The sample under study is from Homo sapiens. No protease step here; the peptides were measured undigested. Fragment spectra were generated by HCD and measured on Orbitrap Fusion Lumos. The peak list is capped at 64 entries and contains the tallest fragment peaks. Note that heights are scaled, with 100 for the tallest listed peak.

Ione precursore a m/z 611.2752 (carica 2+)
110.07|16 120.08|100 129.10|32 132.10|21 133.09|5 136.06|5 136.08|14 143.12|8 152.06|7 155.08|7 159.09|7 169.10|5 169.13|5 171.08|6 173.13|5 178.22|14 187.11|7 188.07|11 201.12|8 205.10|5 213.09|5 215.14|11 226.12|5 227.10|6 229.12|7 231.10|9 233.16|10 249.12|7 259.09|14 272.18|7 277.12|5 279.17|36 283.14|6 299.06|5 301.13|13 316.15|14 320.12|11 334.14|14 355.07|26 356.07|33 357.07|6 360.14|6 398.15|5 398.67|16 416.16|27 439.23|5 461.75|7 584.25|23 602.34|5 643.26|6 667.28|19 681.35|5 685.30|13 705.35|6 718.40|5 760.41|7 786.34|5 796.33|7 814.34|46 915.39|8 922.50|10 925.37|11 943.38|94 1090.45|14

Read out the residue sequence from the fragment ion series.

A precursor at m/z 611.2752 with charge 2+ means a neutral mass of 1220.536 Da.

b-ion ladder, read starting at the N-terminus, from a single proton (1.007):
b2 301.13: +300.12 = maybe H + Y, or N + W; order not shown
b3 416.16: +115.03 = D
b5 584.25: +168.09 = maybe A + P; order not shown
b6 685.30: +101.05 = T
b7 814.34: +129.04 = E
b8 943.38: +129.04 = E
b9 1090.45: +147.07 = F
Step from the final b ion to the whole peptide (MH+ - H2O): 113.08 = L/I

Result: [300.12 Da]D[168.09 Da]TEEFL, incomplete where a mass is shown. Each L may be isoleucine.

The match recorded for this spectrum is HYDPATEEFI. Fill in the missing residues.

300.12: HY, 300.122 by calculation
168.09: PA, 168.090 by calculation
The peptide's calculated mass is 1220.535 Da.

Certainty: 99%
Assigned peaks:
- 120.08: imm F
- 943.38: b8
- 814.34: b7
- 279.17: y2
- 416.16: b3
- 584.25: b5
- 132.10: y1
- 667.28: b6-18
- 110.07: imm H
- 398.67: b7-18^2
- 1090.45: b9
- 136.08: imm Y
- 334.14: b6-18^2
- 259.09: internal EE
- 685.30: b6
- 301.13: b2
- 925.37: b8-18
- 231.10: internal TE
- 915.39: a8
- 249.12: internal EF-28
- 796.33: b7-18
- 360.14: internal TEE
- 398.15: b3-18
- 277.12: internal EF
- 786.34: a7
- 169.10: internal PA
- 213.09: internal DP